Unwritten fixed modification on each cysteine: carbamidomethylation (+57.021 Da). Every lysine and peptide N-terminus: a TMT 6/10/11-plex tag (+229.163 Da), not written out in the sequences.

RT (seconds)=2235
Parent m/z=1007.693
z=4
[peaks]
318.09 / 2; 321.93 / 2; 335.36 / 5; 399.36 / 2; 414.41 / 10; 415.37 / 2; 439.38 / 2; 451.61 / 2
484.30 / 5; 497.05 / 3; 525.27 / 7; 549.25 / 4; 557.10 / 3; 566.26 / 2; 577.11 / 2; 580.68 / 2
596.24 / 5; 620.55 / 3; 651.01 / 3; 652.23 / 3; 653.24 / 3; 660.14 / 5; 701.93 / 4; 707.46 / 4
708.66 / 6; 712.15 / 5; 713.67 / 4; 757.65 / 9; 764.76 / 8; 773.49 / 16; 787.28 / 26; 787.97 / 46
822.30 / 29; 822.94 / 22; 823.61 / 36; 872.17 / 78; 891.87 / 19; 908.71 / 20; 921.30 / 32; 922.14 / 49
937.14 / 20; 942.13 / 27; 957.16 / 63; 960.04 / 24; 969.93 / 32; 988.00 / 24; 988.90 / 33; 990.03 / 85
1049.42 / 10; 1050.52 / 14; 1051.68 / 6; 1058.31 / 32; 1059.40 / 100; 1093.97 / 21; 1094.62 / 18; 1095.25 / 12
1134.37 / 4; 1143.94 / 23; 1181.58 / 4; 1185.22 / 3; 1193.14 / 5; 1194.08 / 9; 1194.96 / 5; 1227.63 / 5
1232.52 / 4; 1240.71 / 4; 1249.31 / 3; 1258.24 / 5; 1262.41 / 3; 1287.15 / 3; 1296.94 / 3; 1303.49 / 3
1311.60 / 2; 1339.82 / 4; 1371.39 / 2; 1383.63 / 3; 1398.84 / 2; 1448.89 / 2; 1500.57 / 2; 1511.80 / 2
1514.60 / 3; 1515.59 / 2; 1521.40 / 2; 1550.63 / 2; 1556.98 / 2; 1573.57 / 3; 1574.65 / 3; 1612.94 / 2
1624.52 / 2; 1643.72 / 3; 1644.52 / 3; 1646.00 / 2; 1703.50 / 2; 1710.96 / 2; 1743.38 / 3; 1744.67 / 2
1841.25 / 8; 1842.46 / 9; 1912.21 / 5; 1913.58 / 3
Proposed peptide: LAS(ph)PSGST(ph)S(ph)SGLEVVAPEGTSAPGGGPGTLDDSATICR
Confidence: 0.20
Also possible: LAS(ph)PSGSTS(ph)S(ph)GLEVVAPEGTSAPGGGPGTLDDSATICR - 0.20; LAS(ph)PSGST(ph)SS(ph)GLEVVAPEGTSAPGGGPGTLDDSATICR - 0.15; LASPS(ph)GST(ph)S(ph)SGLEVVAPEGTSAPGGGPGTLDDSATICR - 0.10
Same sequence; the site is what is uncertain.
Neutral mass: 4026.743 Da
Matched peaks (first sequence): b2 = 414.41, b2 13C = 415.37, y4 = 549.25, y12(2+) = 653.24, y6 = 707.46, b12(2+) = 757.65, b13-H3PO4(2+) = 773.49, y16(2+) = 787.28, y7 or b6 = 822.30, y17(2+) or b14-H3PO4(2+) = 822.94, b15(2+) = 921.30, y8 or y20-NH3(2+) = 937.14, b16(2+) = 957.16, b19-H3PO4(2+) or y22-H2O(2+) = 1049.42, y9 = 1050.52, y9 13C = 1051.68, y22(2+) = 1058.31, y23(2+) = 1093.97, y24(2+) or b21-H3PO4(2+) = 1143.94, y25(2+) = 1193.14, b23-H3PO4(2+) = 1227.63, b11-H3PO4 = 1303.49, b12 = 1514.60, b12 13C = 1515.59, y16 = 1573.57, y16 13C = 1574.65, b13 = 1643.72, b13 13C = 1644.52

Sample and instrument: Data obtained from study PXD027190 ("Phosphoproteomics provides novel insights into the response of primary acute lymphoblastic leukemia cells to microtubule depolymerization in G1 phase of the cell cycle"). Sample source (organism): Homo sapiens. Recorded for this sample: strain: ALL-5 primary acute lymphoblastic leukemia cells; material: cells (G1 phase, elutriated); health: acute lymphoblastic leukemia; medium: Iscove's Modified Dulbecco's Medium with supplements; extract: phosphopeptide enriched (TiO2 and Fe-NTA). The proteins underwent trypsin digestion. Data acquired on Orbitrap Fusion Lumos. MS2 resolution: low (0.5 m/z tolerance).